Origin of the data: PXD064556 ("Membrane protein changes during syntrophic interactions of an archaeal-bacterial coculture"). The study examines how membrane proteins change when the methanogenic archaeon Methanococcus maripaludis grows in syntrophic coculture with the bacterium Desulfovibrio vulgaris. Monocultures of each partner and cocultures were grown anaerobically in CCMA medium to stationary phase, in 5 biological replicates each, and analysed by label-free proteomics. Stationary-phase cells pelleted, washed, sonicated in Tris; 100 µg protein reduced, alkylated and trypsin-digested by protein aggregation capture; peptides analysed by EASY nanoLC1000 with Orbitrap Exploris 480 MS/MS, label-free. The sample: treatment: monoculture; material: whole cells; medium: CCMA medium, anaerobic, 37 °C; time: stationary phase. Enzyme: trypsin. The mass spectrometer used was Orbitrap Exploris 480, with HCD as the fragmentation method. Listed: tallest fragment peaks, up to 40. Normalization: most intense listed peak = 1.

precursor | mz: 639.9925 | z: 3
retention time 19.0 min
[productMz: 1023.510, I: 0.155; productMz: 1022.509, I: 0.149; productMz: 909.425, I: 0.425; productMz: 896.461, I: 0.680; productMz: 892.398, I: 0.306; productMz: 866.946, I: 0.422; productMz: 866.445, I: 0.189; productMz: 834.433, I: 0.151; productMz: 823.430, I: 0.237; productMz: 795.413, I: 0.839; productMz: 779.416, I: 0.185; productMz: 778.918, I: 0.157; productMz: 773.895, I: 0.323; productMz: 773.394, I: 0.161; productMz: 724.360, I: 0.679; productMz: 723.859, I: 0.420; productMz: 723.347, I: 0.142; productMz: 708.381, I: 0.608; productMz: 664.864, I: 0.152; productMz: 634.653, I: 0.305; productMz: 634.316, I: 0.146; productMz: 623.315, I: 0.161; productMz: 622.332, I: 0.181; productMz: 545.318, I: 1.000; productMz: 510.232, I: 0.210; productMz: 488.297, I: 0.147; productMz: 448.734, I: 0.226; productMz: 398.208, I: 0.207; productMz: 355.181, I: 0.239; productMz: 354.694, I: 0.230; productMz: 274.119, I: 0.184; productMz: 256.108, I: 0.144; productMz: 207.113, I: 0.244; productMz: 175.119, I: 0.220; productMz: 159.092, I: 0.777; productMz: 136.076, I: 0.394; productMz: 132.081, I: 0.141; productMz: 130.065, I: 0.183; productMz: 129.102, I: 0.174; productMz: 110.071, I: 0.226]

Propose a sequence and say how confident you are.
  WSVVHNGEITSYGANKR, probability 99%

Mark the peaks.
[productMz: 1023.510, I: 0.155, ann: b9 M+1; productMz: 1022.509, I: 0.149, ann: b9; productMz: 909.425, I: 0.425, ann: b8; productMz: 896.461, I: 0.680, ann: y8; productMz: 892.398, I: 0.306, ann: b8-NH3; productMz: 866.946, I: 0.422, ann: ?; productMz: 866.445, I: 0.189, ann: y16 2+; productMz: 834.433, I: 0.151, ann: ?; productMz: 823.430, I: 0.237, ann: ?; productMz: 795.413, I: 0.839, ann: y7; productMz: 779.416, I: 0.185, ann: ?; productMz: 778.918, I: 0.157, ann: ?; productMz: 773.895, I: 0.323, ann: ?; productMz: 773.394, I: 0.161, ann: y14 2+; productMz: 724.360, I: 0.679, ann: y13 2+ M+1; productMz: 723.859, I: 0.420, ann: y13 2+; productMz: 723.347, I: 0.142, ann: ?; productMz: 708.381, I: 0.608, ann: y6; productMz: 664.864, I: 0.152, ann: ?; productMz: 634.653, I: 0.305, ann: p-NH3 3+ M+1; productMz: 634.316, I: 0.146, ann: p-NH3 3+; productMz: 623.315, I: 0.161, ann: ?; productMz: 622.332, I: 0.181, ann: ?; productMz: 545.318, I: 1.000, ann: y5; productMz: 510.232, I: 0.210, ann: ?; productMz: 488.297, I: 0.147, ann: y4; productMz: 448.734, I: 0.226, ann: y8 2+; productMz: 398.208, I: 0.207, ann: y7 2+; productMz: 355.181, I: 0.239, ann: b3-H2O; productMz: 354.694, I: 0.230, ann: y6 2+; productMz: 274.119, I: 0.184, ann: b2; productMz: 256.108, I: 0.144, ann: b2-H2O; productMz: 207.113, I: 0.244, ann: ?; productMz: 175.119, I: 0.220, ann: y1; productMz: 159.092, I: 0.777, ann: Imm-W; productMz: 136.076, I: 0.394, ann: Imm-Y; productMz: 132.081, I: 0.141, ann: ?; productMz: 130.065, I: 0.183, ann: ?; productMz: 129.102, I: 0.174, ann: ?; productMz: 110.071, I: 0.226, ann: Imm-H]

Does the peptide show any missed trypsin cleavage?
Yes: after K16 (1 in all).